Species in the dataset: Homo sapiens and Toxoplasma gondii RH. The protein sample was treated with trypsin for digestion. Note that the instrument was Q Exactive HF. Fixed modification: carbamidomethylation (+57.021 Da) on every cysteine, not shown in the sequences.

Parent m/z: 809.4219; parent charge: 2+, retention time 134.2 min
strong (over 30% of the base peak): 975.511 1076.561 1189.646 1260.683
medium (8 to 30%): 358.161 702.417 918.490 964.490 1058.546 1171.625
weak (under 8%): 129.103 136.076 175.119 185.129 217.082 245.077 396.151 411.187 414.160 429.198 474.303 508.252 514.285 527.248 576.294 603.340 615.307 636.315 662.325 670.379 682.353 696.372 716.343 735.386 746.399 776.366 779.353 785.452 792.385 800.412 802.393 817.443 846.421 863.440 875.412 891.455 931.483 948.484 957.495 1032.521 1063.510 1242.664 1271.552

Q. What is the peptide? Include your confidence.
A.
1. DEIALTGTDVELVSR	firm, 99%

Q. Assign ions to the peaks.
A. 175.119 = y1 | 474.303 = y4 | 702.417 = y6 | 817.443 = y7 | 918.490 = y8 | 975.511 = y9 | 1076.561 = y10 | 1189.646 = y11 | 1260.683 = y12 | 245.077 = b2 | 358.161 = b3 | 429.198 = b4 | 957.495 = y9-H2O | 1058.546 = y10-H2O | 1171.625 = y11-H2O | 1242.664 = y12-H2O | 411.187 = b4-H2O | 217.082 = a2 | 800.412 = prec-H2O^2 | 185.129 = int(IA)

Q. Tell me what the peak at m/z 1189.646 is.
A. The signal at m/z 1189.646 corresponds to y11, namely the last 11 residues (LTGTDVELVSR), charge 1+.

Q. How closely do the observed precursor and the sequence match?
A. Calculated m/z 809.4201 implies an error of +2.2 ppm.

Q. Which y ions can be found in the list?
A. y1, y4, y6, y7, y8, y9, y10, y11 and y12.